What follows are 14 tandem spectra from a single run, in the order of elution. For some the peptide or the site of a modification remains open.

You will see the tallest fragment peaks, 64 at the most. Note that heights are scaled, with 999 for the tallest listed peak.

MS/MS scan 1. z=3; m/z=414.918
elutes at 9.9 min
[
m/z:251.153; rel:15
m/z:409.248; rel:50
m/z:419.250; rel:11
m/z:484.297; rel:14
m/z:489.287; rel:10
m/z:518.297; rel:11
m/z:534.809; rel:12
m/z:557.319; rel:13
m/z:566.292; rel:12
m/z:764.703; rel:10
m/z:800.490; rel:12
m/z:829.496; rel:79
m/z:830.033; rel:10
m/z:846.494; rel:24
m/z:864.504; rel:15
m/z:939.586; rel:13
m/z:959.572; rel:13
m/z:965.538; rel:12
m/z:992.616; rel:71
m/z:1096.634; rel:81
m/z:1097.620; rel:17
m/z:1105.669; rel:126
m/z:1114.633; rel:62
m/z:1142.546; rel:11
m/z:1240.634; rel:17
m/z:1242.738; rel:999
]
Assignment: HLATRKFLEK
Certainty: probable, 85%
Modified residues: none
Molecular formula: C57H95N17O14
Organism: Homo sapiens
Residues the ladder does not order: A3-L8
Marked peaks: b2+ (251.153); parent-NH3+++ (409.248); b7-NH3++ (419.250); b8++ (484.297); y4-H2O+ (518.297); y8+ (992.616); b9+ (1096.634); b9+ isotope (1097.620); y9+ (1105.669); parent+ (1242.738)

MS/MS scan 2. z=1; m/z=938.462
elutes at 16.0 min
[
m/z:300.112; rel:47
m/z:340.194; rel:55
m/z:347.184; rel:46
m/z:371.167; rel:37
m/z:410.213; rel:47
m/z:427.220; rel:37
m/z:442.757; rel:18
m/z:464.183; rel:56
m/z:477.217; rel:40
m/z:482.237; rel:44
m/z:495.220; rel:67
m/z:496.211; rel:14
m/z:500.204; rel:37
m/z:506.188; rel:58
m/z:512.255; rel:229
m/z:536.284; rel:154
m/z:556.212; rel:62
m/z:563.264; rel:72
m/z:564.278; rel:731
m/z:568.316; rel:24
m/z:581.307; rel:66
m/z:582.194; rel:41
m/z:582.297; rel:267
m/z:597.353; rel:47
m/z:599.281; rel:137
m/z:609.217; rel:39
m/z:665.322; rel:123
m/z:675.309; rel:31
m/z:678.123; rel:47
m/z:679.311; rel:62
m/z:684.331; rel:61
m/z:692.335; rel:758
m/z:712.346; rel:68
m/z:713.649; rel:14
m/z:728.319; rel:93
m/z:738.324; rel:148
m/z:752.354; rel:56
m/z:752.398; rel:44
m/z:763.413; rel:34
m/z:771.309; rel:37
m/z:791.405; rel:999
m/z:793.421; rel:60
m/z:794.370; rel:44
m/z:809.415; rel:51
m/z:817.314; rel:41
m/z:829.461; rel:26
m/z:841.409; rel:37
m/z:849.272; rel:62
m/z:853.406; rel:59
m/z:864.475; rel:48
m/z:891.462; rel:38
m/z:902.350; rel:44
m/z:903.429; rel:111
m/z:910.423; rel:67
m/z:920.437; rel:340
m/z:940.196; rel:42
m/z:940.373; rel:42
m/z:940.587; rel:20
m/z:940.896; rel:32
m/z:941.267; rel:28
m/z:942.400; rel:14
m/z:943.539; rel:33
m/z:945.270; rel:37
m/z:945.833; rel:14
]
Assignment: PIESHQVE
Certainty: confident, 98%
Modified residues: none
Molecular formula: C40H63N11O15
Organism: Homo sapiens
Residues the ladder does not order: none
Marked peaks: b3+ (340.194); b4+ (427.220); y4-NH3+ (495.220); y4+ (512.255); a5+ (536.284); b5+ (564.278); y5+ (599.281); b6-NH3+ (675.309); b6+ (692.335); y6+ (728.319); a7+ (763.413); b7+ (791.405); y7+ (841.409); parent-H2O+ (920.437)

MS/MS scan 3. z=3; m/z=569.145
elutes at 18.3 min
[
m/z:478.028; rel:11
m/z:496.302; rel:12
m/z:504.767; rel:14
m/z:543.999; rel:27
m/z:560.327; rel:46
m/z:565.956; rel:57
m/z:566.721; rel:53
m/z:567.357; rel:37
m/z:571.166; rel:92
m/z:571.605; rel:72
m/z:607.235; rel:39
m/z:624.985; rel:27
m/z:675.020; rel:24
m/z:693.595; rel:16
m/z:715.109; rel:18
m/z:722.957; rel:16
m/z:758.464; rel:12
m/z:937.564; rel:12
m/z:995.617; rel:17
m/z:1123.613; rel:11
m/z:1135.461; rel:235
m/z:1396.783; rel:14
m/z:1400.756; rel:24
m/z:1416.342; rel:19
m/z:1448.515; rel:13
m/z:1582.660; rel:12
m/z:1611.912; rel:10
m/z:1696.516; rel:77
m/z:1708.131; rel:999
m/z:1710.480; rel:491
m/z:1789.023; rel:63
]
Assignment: no peptide assigned

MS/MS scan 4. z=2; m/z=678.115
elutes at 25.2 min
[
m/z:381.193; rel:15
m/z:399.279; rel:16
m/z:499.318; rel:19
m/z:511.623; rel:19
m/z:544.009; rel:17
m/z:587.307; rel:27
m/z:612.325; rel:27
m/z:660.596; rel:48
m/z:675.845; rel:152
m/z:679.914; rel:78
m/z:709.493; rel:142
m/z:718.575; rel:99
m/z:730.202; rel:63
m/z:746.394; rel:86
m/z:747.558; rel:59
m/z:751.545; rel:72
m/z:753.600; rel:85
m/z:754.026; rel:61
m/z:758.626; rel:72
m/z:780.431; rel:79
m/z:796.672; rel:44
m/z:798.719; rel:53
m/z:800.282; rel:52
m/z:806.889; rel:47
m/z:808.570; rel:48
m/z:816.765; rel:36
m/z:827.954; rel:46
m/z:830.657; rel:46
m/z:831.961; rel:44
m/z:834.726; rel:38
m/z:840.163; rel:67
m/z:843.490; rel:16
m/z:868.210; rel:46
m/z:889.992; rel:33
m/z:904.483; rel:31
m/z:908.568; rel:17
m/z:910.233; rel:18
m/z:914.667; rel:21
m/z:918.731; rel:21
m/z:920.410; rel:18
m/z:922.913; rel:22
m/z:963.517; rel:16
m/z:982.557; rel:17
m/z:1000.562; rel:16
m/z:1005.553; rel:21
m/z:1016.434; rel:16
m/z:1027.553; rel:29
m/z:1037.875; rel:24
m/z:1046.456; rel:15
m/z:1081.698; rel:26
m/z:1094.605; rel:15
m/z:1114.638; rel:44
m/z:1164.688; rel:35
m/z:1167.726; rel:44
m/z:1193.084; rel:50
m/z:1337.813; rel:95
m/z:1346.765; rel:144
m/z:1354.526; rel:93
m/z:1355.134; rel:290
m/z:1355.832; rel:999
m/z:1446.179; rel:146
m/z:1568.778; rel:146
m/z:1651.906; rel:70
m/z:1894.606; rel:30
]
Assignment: no peptide assigned

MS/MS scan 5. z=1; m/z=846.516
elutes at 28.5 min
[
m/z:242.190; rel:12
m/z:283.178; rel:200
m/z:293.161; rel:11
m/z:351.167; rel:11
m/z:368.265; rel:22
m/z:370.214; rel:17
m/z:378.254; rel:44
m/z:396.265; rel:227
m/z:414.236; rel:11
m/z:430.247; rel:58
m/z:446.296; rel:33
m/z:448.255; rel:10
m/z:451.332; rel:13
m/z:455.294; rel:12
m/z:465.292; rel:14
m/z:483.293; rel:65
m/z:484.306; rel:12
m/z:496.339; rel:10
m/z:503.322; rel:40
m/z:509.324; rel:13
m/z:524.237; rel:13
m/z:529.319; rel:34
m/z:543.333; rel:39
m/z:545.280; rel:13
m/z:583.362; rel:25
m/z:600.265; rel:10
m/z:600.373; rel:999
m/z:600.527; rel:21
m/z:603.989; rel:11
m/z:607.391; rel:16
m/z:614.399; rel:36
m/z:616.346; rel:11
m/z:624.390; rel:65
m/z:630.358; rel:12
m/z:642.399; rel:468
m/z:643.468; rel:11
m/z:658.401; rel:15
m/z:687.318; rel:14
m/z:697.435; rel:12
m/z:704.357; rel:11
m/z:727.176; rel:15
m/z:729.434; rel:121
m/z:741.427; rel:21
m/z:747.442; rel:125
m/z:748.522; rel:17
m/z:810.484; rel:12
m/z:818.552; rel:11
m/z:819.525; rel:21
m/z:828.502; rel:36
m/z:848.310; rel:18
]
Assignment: VFPGKISV
Certainty: confident, 98%
Modified residues: none
Molecular formula: C41H67N9O10
Organism: Homo sapiens
Residues the ladder does not order: none
Marked peaks: int(KI) (242.190); int(PGK) (283.178); int(PGKI) (396.265); int(FPGK) (430.247); y4+ (446.296); int(PGKIS) (483.293); y5+ (503.322); b5+ (529.319); y6+ (600.373); a6+ (614.399); b6-H2O+ (624.390); b6+ (642.399); b7+ (729.434); y7+ (747.442); parent-H2O+ (828.502)

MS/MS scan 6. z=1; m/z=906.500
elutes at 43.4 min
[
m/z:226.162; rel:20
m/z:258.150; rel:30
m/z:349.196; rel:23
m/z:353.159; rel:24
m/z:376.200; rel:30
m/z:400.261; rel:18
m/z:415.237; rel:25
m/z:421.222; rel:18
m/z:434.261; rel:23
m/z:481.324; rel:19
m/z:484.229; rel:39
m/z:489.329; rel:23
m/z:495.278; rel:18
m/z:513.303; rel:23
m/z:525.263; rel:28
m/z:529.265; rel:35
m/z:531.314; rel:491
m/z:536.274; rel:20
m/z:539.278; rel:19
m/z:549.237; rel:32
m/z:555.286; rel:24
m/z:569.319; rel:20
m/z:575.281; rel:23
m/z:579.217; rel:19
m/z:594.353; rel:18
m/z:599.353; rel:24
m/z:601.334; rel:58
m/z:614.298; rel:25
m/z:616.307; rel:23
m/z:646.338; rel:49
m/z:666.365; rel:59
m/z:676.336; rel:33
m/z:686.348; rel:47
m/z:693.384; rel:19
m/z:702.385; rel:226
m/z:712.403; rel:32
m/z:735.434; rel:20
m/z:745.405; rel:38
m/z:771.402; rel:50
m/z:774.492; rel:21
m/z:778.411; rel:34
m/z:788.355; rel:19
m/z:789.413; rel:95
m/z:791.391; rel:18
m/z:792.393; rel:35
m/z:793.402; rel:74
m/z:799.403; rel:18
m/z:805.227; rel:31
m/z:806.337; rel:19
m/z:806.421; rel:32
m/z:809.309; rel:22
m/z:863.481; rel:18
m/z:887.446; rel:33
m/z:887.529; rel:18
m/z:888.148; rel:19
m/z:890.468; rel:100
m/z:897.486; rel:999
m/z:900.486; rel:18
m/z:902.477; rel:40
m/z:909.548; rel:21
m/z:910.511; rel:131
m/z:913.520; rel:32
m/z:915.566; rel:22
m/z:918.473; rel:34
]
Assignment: LFDPKTSV
Certainty: confident, 98%
Modified residues: none
Molecular formula: C42H67N9O13
Organism: Homo sapiens
Residues the ladder does not order: none
Marked peaks: y4+ (434.261); y5-H2O+ (513.303); y5+ (531.314); b5+ (601.334); y6+ (646.338); b6+ (702.385); b7-H2O+ (771.402); b7+ (789.413); y7+ (793.402)

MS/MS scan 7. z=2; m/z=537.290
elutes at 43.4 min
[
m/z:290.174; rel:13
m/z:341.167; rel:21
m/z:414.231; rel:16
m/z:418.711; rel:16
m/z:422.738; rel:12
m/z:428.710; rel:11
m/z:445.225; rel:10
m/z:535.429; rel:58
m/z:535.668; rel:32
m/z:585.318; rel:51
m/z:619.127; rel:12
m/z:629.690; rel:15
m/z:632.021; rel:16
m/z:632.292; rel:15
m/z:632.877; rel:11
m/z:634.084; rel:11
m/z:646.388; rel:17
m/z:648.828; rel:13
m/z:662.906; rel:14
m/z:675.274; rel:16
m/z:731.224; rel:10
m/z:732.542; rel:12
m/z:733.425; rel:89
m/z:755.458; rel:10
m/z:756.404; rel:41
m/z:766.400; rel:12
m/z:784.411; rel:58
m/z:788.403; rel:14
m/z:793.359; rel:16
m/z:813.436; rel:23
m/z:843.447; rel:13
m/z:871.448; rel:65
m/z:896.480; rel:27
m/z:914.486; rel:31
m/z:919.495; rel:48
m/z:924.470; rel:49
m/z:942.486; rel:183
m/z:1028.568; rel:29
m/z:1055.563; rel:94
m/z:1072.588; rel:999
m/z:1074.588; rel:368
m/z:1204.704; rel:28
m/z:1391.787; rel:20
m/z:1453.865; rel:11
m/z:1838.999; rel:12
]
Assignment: GPWSRSLSAL
Certainty: confident, 98%
Modified residues: none
Molecular formula: C48H76N14O14
Organism: Homo sapiens
Residues the ladder does not order: G1-P2, R5-L7
Marked peaks: y3+ (290.174); b3+ (341.167); y6+ (646.388); y7+ (733.425); b7-H2O+ (766.400); b7+ (784.411); a8+ (843.447); b8+ (871.448); a9+ (914.486); y8+ (919.495); b9-H2O+ (924.470); b9+ (942.486)

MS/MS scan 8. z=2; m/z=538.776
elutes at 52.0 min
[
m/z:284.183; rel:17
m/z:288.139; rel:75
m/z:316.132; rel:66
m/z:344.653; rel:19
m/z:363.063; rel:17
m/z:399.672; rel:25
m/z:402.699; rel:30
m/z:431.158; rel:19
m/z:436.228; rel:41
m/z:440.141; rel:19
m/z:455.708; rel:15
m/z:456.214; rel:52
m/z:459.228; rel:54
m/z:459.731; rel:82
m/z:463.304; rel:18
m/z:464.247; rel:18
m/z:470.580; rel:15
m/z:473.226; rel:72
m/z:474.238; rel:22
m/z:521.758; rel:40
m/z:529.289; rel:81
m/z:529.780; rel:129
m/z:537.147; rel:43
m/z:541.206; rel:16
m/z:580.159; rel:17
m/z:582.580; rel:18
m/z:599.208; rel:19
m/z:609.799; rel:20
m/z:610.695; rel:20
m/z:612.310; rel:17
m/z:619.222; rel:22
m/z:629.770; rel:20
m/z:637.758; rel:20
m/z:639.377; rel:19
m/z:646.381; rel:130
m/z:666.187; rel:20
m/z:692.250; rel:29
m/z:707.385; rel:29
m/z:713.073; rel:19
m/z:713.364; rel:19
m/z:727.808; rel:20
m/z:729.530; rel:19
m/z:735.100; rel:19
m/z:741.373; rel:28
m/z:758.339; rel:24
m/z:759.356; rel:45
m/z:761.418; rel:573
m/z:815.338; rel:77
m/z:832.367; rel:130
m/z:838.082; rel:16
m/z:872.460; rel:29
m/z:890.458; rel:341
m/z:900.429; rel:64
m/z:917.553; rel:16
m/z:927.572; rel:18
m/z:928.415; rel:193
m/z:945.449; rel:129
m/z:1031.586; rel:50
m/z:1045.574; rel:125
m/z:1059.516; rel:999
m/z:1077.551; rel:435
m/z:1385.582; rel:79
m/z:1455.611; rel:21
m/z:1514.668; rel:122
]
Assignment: WEDGRSTLL
Certainty: probable, 90%
Modified residues: none
Molecular formula: C47H73N13O16
Organism: Homo sapiens
Residues the ladder does not order: G4-T7
Marked peaks: a2+ (288.139); b2+ (316.132); b3+ (431.158); b8++ (473.226); parent-H2O++ (529.780); y6+ (646.381); y7+ (761.418); b7-NH3+ (815.338); b7+ (832.367); y8-H2O+ (872.460); y8+ (890.458); b8-NH3+ (928.415); b8+ (945.449)

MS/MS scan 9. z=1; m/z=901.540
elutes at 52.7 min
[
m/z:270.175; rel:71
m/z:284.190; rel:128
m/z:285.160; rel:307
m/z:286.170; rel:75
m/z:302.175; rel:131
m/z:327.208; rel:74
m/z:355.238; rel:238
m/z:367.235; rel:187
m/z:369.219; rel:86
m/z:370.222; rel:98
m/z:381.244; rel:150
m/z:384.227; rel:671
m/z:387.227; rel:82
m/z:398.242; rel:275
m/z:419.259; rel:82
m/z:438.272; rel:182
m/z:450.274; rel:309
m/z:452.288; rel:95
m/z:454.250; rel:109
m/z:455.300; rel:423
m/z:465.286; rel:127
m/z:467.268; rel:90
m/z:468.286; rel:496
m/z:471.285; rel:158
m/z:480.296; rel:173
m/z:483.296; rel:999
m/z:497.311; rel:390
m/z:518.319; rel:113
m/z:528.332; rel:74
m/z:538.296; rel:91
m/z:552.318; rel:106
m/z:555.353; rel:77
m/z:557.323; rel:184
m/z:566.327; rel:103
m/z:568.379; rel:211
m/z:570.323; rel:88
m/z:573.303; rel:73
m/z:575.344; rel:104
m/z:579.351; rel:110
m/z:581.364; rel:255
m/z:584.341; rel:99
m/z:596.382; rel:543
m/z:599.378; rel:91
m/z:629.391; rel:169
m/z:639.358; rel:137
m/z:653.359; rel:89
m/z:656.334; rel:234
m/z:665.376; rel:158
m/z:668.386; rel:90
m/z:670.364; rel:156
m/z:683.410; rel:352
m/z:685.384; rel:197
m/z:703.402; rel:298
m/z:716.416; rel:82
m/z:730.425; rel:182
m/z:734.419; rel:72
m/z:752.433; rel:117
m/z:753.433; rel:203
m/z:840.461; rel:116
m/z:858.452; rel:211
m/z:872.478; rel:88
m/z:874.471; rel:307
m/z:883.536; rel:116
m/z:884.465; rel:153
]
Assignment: VVQGVLSSL
Certainty: confident, 98%
Modified residues: none
Molecular formula: C40H72N10O13
Organism: Homo sapiens
Residues the ladder does not order: S8-L9
Marked peaks: int(VQG) (285.160); b3+ (327.208); b4+ (384.227); int(VLSS) (387.227); int(QGVL) (398.242); y4+ (419.259); a5+ (455.300); b5-H2O+ (465.286); b5+ (483.296); y5+ (518.319); a6+ (568.379); y6+ (575.344); b6-NH3+ (579.351); b6+ (596.382); b7+ (683.410); y7-H2O+ (685.384); y7+ (703.402); b8-H2O+ (752.433); parent-H2O+ (883.536)

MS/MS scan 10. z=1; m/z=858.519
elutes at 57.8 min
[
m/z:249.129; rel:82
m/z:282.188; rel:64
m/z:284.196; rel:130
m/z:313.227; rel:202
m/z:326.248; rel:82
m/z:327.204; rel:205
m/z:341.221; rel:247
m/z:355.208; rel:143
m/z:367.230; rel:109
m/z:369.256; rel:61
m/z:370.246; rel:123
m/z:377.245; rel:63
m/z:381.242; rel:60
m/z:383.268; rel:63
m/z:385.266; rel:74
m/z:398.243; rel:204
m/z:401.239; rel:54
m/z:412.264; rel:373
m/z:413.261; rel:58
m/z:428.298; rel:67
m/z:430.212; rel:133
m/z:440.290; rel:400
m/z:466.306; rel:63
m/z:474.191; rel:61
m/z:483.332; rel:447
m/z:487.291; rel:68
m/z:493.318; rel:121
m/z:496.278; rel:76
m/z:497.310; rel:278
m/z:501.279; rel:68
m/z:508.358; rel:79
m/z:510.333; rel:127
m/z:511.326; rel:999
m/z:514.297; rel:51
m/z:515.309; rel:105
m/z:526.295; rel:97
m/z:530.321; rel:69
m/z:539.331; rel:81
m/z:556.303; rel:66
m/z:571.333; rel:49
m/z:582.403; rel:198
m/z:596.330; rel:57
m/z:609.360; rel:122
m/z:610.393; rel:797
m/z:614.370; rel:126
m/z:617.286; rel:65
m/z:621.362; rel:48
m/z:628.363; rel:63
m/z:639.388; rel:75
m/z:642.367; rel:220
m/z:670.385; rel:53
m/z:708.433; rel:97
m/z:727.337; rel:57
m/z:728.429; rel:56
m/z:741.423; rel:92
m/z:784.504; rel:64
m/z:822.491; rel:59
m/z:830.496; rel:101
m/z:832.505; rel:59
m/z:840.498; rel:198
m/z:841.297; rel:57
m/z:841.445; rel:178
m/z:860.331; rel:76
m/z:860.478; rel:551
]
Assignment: VLAGVAVMV
Certainty: probable, 95%
Modified residues: none
Molecular formula: C39H71N9O10S
Organism: Homo sapiens
Residues the ladder does not order: V1-A3
Marked peaks: y2+ (249.129); b3+ (284.196); a4+ (313.227); int(GVAV) (327.204); b4+ (341.221); b5+ (440.290); a6+ (483.332); b6-H2O+ (493.318); b6+ (511.326); a7+ (582.403); b7+ (610.393); b8+ (741.423); parent-H2O+ (840.498)

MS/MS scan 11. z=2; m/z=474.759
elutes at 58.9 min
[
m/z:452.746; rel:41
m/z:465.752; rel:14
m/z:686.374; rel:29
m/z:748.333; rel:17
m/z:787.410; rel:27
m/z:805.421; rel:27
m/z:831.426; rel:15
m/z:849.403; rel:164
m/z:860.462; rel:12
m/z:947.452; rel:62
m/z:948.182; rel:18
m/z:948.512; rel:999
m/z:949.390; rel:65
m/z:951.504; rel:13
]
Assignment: unknown

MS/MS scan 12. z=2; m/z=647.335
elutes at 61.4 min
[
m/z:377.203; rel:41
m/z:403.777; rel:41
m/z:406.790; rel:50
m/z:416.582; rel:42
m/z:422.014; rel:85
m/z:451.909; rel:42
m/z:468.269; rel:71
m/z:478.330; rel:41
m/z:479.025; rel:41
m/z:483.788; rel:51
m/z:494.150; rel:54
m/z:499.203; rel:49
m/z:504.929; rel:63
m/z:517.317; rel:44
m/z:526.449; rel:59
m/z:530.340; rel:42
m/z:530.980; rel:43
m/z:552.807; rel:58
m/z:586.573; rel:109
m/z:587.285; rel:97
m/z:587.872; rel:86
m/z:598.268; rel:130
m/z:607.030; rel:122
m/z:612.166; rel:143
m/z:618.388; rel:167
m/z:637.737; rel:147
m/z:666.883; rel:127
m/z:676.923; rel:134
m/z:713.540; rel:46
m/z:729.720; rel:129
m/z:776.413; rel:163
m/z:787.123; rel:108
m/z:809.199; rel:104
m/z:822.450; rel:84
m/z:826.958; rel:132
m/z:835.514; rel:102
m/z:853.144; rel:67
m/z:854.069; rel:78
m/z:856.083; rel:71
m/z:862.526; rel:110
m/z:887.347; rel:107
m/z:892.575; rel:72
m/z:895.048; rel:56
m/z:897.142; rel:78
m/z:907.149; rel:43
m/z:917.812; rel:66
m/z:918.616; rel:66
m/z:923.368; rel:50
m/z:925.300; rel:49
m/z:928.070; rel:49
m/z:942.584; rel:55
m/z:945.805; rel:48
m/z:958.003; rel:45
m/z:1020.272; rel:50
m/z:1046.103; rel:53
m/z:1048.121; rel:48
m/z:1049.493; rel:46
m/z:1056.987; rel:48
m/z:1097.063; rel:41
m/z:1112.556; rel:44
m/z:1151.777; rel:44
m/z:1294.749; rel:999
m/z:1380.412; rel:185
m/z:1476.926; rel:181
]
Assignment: unknown

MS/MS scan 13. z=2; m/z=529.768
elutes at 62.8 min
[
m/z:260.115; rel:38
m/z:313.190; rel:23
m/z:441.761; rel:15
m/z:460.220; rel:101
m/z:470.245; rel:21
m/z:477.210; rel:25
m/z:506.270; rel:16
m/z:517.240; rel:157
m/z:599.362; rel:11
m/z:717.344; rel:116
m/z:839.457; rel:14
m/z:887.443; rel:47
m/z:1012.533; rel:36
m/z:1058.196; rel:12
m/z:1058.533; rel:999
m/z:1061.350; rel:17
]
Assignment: none found

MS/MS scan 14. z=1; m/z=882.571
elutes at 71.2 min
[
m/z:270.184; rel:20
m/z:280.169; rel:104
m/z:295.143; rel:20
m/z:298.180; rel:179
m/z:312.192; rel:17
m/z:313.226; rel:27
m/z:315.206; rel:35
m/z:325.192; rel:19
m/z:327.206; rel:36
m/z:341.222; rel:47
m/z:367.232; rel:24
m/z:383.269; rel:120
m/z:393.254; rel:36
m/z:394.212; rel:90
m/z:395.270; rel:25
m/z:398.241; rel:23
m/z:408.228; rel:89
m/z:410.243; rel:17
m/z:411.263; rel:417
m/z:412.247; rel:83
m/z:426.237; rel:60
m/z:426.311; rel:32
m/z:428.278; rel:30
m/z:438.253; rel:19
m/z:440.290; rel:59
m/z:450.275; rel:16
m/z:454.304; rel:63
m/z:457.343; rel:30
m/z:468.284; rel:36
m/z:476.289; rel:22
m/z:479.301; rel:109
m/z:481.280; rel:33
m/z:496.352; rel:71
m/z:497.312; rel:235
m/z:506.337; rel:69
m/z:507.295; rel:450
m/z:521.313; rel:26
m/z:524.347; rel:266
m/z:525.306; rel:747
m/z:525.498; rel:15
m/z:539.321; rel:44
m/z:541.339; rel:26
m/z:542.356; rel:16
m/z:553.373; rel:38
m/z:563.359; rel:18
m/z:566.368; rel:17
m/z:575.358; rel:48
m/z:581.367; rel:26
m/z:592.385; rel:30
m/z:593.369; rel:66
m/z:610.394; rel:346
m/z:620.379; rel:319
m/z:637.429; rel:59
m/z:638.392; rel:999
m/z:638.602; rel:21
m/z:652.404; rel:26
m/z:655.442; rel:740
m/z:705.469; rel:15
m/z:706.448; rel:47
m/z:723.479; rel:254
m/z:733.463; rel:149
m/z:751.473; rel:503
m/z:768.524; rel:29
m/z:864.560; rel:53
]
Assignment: GGIPTVLLI
Certainty: confident, 98%
Modified residues: none
Molecular formula: C42H75N9O11
Organism: Homo sapiens
Residues the ladder does not order: none
Marked peaks: int(PTV-H2O) (280.169); int(PTV) (298.180); int(IPT) (312.192); b4+ (325.192); a5+ (398.241); b5-H2O+ (408.228); int(IPTV) (411.263); b5+ (426.237); y4+ (457.343); a6+ (497.312); b6-H2O+ (507.295); int(PTVLL) (524.347); b6+ (525.306); a7+ (610.394); b7-H2O+ (620.379); y6-H2O+ (637.429); b7+ (638.392); y6+ (655.442); a8+ (723.479); b8-H2O+ (733.463); b8+ (751.473); y7+ (768.524); parent-H2O+ (864.560)

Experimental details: This sample is of Homo sapiens origin. Conditions of this sample: material: pancreatic islets; clinical group: non-diabetic donor; treatment: none (untreated); extract: HLA class I-bound peptides (W6/32 immunoprecipitation). No digest: the peptides were measured without adding a protease. The mass spectrometer was timsTOF SCP.